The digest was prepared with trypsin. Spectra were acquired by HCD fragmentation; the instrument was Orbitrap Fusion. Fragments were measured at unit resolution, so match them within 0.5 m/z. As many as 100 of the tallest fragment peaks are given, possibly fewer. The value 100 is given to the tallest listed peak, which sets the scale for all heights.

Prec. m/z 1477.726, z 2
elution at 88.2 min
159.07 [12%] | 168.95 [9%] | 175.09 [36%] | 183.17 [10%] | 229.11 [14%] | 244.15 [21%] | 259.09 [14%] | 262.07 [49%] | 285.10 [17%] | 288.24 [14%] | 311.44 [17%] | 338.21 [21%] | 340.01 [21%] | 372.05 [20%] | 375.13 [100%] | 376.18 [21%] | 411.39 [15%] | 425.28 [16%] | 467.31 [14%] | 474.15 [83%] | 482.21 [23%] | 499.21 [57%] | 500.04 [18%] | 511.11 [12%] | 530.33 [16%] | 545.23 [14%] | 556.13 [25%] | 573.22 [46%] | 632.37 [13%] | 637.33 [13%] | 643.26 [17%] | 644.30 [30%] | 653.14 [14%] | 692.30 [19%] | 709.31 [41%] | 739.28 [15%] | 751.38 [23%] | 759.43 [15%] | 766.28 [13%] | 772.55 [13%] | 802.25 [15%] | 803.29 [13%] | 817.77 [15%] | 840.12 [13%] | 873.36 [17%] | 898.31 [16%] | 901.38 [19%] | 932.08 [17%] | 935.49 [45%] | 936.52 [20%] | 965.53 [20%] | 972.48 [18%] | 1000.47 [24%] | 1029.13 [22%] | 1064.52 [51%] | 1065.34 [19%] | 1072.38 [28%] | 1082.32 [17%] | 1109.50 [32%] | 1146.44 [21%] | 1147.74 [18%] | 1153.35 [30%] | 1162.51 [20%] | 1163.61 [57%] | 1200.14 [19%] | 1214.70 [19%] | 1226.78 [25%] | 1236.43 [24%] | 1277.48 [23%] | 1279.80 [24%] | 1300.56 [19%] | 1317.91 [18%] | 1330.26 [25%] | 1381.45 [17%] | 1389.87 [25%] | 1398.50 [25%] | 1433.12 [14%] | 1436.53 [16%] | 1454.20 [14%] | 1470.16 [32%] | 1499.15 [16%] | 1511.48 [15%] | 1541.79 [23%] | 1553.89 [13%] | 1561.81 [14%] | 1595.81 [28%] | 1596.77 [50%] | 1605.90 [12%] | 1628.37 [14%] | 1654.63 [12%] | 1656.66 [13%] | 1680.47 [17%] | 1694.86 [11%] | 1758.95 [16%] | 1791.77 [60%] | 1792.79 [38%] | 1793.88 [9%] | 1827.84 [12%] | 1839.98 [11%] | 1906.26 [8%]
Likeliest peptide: M[+15.9949]NIVVAQDLYPESLEGDEPEPLPQVR (0.99)
Modifications: oxidation on M1
Chemical formula: C129H204N32O45S
Monoisotopic mass: 2953.4379 Da
Intensity explained: 41%
Residues whose order the peaks leave open: M1-N2, Q7-L9, E12-D17, P19-E20, P21-L22, P23-V25
Peak labels:
- 175.09: y1
- 499.21: y4
- 709.31: y6
- 935.49: y8
- 1064.52: y9
- 1694.86: y15
- 1791.77: y16
- 262.07: b2
- 375.13: b3
- 474.15: b4
- 573.22: b5
- 644.30: b6
- 1000.47: b9
- 1163.61: b10
- 482.21: y4-17
- 1162.51: y10-17
- 556.13: b5-17
- 1146.44: b10-17
- 545.23: a5
- 972.48: a9
- 376.18: b3 iso1
- 500.04: y4 iso1
- 936.52: y8 iso1
- 1065.34: y9 iso1
- 1792.79: y16 iso1